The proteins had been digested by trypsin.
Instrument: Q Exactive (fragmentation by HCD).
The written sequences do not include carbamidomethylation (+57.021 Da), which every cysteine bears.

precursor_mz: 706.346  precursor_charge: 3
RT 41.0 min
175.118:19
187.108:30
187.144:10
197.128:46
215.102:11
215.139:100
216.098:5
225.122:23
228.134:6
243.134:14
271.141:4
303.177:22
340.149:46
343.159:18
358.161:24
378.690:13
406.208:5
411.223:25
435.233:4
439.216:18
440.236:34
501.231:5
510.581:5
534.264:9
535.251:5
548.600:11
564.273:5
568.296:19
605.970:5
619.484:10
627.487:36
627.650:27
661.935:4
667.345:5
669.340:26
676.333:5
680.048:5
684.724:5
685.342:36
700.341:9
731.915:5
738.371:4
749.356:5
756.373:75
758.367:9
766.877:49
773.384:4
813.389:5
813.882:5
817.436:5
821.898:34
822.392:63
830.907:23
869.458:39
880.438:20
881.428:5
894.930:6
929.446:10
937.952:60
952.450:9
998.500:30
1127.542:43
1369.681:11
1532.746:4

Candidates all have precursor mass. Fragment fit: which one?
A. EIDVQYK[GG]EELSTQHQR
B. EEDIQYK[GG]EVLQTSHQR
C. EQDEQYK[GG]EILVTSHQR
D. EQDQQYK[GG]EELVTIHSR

Final answer: A, EIDVQYK[GG]EELSTQHQR. The matched b and y ions number 21 for A, 7 for B, 3 for C and 1 for D.

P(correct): 99%
Interpreted peaks:
  175.118 y1
  187.108 DV-28 internal
  215.102 DV internal
  215.139 a2
  225.122 b2-18
  228.134 VQ internal
  243.134 b2
  303.177 y2
  340.149 b3-18
  343.159 DVQ internal
  358.161 b3
  378.690 y6^2
  406.208 YK[GG] internal
  435.233 y7^2
  439.216 b4-18
  440.236 y3
  501.231 K[GG]EE internal
  534.264 QYK[GG] internal
  535.251 YK[GG]E internal
  564.273 y9^2
  568.296 y4
  669.340 y5
  676.333 y10-18^2
  685.342 y10^2
  700.341 precursor-18^3
  738.371 y6-18
  756.373 y6
  758.367 y11-17^2
  766.877 y11^2
  821.898 y12-18^2
  822.392 y12-17^2
  830.907 y12^2
  869.458 y7
  880.438 y13^2
  929.446 y14-17^2
  937.952 y14^2
  998.500 y8
  1127.542 y9
  1369.681 y10
  1532.746 y11